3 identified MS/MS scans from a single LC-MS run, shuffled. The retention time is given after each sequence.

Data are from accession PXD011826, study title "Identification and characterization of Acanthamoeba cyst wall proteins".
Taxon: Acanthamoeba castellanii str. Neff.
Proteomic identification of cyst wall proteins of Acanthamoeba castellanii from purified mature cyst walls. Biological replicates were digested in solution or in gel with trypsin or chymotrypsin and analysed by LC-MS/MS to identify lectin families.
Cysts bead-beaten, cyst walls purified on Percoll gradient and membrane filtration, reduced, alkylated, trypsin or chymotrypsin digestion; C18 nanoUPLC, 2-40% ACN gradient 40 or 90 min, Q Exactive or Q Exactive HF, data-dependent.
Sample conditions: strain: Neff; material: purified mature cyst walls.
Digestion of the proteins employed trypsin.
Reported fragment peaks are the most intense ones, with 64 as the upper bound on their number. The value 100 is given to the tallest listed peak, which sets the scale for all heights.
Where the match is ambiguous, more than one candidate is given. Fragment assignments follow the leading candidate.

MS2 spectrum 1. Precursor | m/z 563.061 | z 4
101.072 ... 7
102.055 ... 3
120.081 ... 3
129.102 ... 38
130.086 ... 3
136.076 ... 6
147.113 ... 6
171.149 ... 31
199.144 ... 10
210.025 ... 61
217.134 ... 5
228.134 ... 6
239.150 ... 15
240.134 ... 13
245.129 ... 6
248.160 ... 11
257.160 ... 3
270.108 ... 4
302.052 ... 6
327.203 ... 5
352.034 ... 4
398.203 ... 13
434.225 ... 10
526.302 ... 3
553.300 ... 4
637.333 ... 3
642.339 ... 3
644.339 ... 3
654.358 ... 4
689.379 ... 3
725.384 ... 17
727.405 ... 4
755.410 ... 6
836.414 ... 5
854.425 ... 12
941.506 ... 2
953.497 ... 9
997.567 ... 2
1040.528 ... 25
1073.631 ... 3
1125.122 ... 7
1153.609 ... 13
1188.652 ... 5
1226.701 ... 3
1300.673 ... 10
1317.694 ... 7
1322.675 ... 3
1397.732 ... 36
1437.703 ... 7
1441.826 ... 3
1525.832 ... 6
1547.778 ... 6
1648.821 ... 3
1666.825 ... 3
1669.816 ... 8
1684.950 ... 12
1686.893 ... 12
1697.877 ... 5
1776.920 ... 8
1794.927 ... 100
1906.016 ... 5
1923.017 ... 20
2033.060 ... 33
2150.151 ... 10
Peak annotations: imm. Q 101.072, imm. E 102.055, imm. F 120.081, y1-18 129.102, y1-17 130.086, imm. Y 136.076, y1 147.113, a2 171.149, b2 199.144, internal PF-28 217.134, internal VQ 228.134, internal PF 245.129, y2 248.160, internal QK 257.160, internal PGD 270.108, b3 327.203, internal KPGD 398.203, y4 434.225, y6 725.384, y7-18 836.414, y7 854.425, y8 953.497, y9 1040.528, y10 1153.609, y11 1300.673, y12 1397.732, y13 1525.832, y15 1697.877, y16-18 1776.920, y16 1794.927, y17 1923.017, y18-18 2033.060, y19 2150.151
Candidates:
1) VVQKPGDKPFISVEYKGETK - 0.99
Retention time: 20.1 min

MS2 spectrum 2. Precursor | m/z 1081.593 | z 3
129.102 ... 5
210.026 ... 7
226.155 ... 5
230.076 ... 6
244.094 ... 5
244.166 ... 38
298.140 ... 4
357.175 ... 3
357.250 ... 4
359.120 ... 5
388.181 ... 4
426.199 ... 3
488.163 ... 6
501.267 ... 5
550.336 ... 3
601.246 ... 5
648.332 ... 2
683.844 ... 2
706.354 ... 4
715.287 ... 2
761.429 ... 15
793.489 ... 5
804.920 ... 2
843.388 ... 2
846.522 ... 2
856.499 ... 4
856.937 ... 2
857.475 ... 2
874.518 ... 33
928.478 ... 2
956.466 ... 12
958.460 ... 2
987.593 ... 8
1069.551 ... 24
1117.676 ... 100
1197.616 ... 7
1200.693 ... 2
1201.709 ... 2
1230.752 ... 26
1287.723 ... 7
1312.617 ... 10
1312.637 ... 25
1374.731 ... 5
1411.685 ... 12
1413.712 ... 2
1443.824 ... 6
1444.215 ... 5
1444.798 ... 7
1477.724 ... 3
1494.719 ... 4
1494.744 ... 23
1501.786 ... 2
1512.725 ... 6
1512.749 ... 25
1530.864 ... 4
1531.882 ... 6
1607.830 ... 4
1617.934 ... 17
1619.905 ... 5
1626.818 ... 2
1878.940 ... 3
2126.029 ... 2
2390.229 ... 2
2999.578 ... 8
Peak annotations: y1-18 129.102, y2-18 226.155, b2 230.076, internal QD 244.094, y2 244.166, internal ELN 357.175, y3 357.250, b3 359.120, b4 488.163, y10-18^2+ 550.336, b5 601.246, b12^2+ 706.354, b6 715.287, y7 793.489, b14-17^2+ 804.920, b7 843.388, b15^2+ 856.937, a8 928.478, b8 956.466, b9 1069.551, y10 1117.676, b10 1197.616, y23^2+ 1200.693, y11 1230.752, b11 1312.637, b12 1411.685, b13-18 1494.744, b13 1512.749, b14-18 1607.830, y16 1617.934, b28 2999.578
Candidates:
1) NDEELNKLLQDVTISSGGVIPNIHSVLIPK - 0.99
Retention time: 39.8 min

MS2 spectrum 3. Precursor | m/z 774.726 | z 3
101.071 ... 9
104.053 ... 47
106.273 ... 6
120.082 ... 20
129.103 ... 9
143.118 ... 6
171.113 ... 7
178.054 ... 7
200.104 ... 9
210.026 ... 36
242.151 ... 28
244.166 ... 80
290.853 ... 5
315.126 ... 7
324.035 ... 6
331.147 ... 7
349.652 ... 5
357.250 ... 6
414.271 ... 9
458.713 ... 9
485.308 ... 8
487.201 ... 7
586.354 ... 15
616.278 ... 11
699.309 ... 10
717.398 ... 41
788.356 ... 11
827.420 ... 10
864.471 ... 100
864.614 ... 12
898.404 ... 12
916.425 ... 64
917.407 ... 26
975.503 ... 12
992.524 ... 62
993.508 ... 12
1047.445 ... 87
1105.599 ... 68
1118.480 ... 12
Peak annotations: imm. Q 101.071, imm. M 104.053, imm. F 120.082, y1-18 129.103, a2 143.118, b2 171.113, internal AQ 200.104, internal LQ 242.151, y2 244.166, y3 357.250, y4 414.271, y5 485.308, y6 586.354, b6 616.278, b7-18 699.309, y7 717.398, b8 788.356, y8 864.471, b9-18 898.404, b9 916.425, y9-17 975.503, y9 992.524, b10 1047.445, y10 1105.599, b11 1118.480
Candidates:
1) VAMQDATAQMAVLQFMTAGLPK - 0.99
Retention time: 42.6 min